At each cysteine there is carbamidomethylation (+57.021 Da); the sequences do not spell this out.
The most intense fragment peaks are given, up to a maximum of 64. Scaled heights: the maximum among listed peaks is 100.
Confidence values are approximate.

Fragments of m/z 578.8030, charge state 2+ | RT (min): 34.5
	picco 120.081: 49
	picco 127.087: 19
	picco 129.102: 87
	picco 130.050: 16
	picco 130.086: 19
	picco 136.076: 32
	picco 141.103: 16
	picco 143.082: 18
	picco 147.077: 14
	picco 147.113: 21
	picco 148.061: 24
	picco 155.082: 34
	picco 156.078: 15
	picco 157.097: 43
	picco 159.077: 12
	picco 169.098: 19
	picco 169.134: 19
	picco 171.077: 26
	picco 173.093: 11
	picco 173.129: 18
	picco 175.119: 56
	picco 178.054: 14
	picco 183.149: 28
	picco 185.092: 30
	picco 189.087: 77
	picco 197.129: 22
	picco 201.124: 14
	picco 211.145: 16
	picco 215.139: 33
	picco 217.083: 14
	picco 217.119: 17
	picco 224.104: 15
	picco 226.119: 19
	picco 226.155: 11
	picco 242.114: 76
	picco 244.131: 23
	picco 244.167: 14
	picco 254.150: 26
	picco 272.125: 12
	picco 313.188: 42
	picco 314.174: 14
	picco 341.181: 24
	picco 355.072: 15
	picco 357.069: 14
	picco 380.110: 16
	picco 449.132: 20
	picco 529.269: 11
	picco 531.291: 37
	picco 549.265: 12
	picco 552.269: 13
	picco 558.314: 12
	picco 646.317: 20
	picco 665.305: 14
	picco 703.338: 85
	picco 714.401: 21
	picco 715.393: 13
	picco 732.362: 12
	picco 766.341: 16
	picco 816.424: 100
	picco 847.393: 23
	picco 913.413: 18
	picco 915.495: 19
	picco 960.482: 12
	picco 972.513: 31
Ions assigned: y1+ +R at 175.119, y5+ at 531.291, y6+ +D at 646.317, y7+ +G at 703.338, y8+ +L at 816.424, y9+ +V at 915.495, y10+ +G at 972.513, b2+ +SP at 185.092, b3+ +G at 242.114, b4+ +V at 341.181, b3-H2O+ at 224.104, a2+ at 157.097, a4+ at 313.188, internal PGV at 254.150
Rank 1: SPGVLGDASTPR (confidence 99%)
Mods: none
Formula: C48H81N15O18
Theoretical neutral mass: 1155.5884 Da
Precursor error: +2.6 ppm
Bonds covered: 7 of 11
Neutral mass: 1155.591 Da
Residues the ladder does not order: S1-P2, A8-P11

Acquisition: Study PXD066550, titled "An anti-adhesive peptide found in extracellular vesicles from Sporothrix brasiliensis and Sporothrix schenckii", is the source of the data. Biological source: Sporothrix sp. The sample was digested using trypsin. MS/MS on Orbitrap Exploris 480, fragmentation by HCD.